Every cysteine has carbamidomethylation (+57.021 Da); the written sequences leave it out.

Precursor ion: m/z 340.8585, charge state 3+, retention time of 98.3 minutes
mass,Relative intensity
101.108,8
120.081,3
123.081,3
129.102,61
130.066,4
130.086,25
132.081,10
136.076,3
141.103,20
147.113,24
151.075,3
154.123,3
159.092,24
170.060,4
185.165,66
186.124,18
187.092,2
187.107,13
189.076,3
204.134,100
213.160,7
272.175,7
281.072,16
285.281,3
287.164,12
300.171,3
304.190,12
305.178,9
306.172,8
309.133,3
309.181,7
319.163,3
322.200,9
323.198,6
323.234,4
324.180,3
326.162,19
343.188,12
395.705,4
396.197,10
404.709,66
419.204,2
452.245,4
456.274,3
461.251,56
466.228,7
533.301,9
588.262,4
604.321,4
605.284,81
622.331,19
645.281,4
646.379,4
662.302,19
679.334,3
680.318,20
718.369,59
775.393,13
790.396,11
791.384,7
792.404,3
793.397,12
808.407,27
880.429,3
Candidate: VLWRFDGK
Confidence in the match: 99%
Runners-up: none
Mods: none
Elemental formula: C49H73N13O11
Monoisotopic mass: 1019.5553 Da
Precursor mass error: -1.5 ppm
Cleavages seen: 7 of 7
Observed mass: 1019.554 Da
Assigned peaks: 101.108 (immonium K); 120.081 (immonium F); 129.102 (y1-H2O); 130.086 (y1-NH3); 147.113 (y1); 159.092 (immonium W); 185.165 (a2); 186.124 (y2-H2O); 187.107 (y2-NH3); 204.134 (y2); 213.160 (b2); 272.175 (int. LW-CO); 300.171 (int. LW); 319.163 (y3); 343.188 (int. WR); 395.705 (y6-H2O(2+)); 396.197 (y6-NH3(2+)); 404.709 (y6(2+)); 419.204 (int. RFD); 452.245 (y7-H2O(2+)); 456.274 (int. LWR); 461.251 (y7(2+)); 466.228 (y4); 604.321 (y5-H2O); 605.284 (int. WRFD); 622.331 (y5); 790.396 (y6-H2O); 791.384 (y6-NH3); 808.407 (y6)

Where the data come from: Taxon: Homo sapiens. Conditions of this sample: method: Q Exactive, LC-MS/MS. The protease used was trypsin. Ion dissociation was performed by HCD.